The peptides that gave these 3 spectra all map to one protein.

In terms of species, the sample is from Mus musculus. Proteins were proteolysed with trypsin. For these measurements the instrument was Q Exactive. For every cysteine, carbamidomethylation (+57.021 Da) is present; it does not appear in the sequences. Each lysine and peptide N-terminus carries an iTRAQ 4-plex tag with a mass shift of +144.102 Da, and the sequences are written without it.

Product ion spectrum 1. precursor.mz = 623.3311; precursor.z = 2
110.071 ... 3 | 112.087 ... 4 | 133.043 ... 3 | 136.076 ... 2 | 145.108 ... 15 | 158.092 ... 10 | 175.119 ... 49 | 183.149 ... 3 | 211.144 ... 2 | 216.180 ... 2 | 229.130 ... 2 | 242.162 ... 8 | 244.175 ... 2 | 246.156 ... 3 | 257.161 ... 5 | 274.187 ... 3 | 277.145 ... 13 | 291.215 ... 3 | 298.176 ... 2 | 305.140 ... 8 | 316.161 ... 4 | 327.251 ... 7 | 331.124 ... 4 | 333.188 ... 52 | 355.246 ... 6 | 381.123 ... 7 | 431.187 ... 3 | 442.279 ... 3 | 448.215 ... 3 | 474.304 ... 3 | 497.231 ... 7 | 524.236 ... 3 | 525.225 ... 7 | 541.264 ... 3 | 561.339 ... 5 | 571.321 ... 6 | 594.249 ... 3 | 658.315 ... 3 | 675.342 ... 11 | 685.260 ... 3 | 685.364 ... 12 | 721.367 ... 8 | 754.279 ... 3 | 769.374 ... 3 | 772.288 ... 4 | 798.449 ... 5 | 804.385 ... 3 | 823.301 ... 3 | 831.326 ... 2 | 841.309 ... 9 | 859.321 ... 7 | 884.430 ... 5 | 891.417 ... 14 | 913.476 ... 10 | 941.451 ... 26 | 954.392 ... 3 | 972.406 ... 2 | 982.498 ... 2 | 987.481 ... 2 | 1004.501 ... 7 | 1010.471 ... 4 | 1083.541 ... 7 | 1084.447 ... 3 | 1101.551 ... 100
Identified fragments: 175.119 [y1], 246.156 [y2], 333.188 [y3], 448.215 [y4], 675.342 [y6], 804.385 [y7], 891.417 [y8], 1004.501 [y9], 242.162 [b1], 355.246 [b2], 442.279 [b3], 571.321 [b4], 685.364 [b5], 798.449 [b6], 913.476 [b7], 158.092 [y1-NH3], 229.130 [y2-NH3], 316.161 [y3-NH3], 431.187 [y4-NH3], 658.315 [y6-NH3], 987.481 [y9-NH3], 982.498 [b8-H2O], 327.251 [a2], 331.124 [int. SEN], 112.087 [imm. R-NH3], 145.108 [intact tag]
Rank 1: PISENLDSAR
Estimated probability: 99%

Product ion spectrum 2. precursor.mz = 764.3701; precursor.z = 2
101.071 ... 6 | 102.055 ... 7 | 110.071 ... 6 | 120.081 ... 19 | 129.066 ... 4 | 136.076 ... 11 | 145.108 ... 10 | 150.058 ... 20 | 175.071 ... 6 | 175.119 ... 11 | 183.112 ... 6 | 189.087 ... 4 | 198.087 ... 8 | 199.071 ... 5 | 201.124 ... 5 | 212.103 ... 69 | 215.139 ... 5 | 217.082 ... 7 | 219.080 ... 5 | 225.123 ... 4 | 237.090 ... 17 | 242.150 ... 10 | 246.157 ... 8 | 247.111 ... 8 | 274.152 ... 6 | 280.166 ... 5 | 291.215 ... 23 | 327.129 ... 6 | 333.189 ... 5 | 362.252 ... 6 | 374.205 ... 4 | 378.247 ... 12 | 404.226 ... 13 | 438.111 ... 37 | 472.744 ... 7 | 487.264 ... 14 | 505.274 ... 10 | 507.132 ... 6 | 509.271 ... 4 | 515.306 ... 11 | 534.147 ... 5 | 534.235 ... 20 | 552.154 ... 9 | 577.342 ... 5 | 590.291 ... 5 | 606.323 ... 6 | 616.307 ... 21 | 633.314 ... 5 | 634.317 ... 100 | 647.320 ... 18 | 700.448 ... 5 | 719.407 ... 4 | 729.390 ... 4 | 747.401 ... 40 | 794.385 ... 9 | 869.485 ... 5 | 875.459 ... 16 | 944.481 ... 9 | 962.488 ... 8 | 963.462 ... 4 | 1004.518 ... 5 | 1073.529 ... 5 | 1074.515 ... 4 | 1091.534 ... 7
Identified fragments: 150.058 [y1], 237.090 [y2], 246.157 [b1], 333.189 [b2], 404.226 [b3], 505.274 [b4], 634.317 [b5], 747.401 [b6], 875.459 [b7], 962.488 [b8], 1091.534 [b9], 219.080 [y2-H2O], 487.264 [b4-H2O], 616.307 [b5-H2O], 729.390 [b6-H2O], 944.481 [b8-H2O], 1073.529 [b9-H2O], 1074.515 [b9-NH3], 606.323 [a5], 719.407 [a6], 175.071 [int. SS], 183.112 [int. LS-H2O], 189.087 [int. SE-CO], 199.071 [int. SE-H2O], 201.124 [int. LS], 217.082 [int. SE], 242.150 [int. IQ], 101.071 [imm. Q], 102.055 [imm. E], 145.108 [intact tag]
Rank 1: TSATEIQSELSSM
Estimated probability: 99%

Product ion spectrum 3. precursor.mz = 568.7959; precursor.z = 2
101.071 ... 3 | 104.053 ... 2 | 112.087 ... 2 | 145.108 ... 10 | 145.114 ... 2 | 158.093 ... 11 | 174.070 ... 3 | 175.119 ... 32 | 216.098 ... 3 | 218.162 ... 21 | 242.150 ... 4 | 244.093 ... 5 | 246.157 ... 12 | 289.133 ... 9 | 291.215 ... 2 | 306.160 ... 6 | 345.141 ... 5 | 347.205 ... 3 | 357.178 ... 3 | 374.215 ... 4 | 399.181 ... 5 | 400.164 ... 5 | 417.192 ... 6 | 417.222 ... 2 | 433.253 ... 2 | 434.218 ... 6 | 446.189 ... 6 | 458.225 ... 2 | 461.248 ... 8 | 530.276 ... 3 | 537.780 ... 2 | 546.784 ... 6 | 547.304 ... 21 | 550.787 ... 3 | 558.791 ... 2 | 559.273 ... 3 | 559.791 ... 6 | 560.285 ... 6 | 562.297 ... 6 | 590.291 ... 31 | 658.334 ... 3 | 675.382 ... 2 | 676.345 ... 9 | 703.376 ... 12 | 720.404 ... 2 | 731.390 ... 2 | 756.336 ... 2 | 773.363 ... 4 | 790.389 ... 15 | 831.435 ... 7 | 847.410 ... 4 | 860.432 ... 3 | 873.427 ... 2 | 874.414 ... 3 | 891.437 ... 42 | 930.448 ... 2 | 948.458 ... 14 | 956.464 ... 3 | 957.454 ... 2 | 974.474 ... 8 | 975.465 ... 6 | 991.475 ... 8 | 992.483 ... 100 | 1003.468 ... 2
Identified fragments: 175.119 [y1], 306.160 [y2], 434.218 [y3], 547.304 [y4], 676.345 [y5], 790.389 [y6], 891.437 [y7], 246.157 [b1], 347.205 [b2], 461.248 [b3], 590.291 [b4], 703.376 [b5], 831.435 [b6], 158.093 [y1-NH3], 289.133 [y2-NH3], 417.192 [y3-NH3], 530.276 [y4-NH3], 658.334 [y5-H2O], 773.363 [y6-NH3], 873.427 [y7-H2O], 874.414 [y7-NH3], 218.162 [a1], 433.253 [a3], 562.297 [a4], 675.382 [a5], 559.791 [prec-H2O²⁺], 560.285 [prec-NH3²⁺], 216.098 [int. TN], 242.150 [int. LQ], 244.093 [int. NE], 345.141 [int. TNE], 357.178 [int. NEL], 458.225 [int. TNEL], 101.071 [imm. Q], 104.053 [imm. M], 112.087 [imm. R-NH3], 145.108 [intact tag]
Rank 1: TTNELQMR
Estimated probability: 99%

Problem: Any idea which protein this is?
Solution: Sperm acrosome membrane-associated protein 1 (Spaca1, Q9DA48).

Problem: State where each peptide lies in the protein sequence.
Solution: PISENLDSAR (136-145), TTNELQMR (211-218), TSATEIQSELSSM (265-277).

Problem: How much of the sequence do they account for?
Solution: A total of 31 of 305 residues (10%).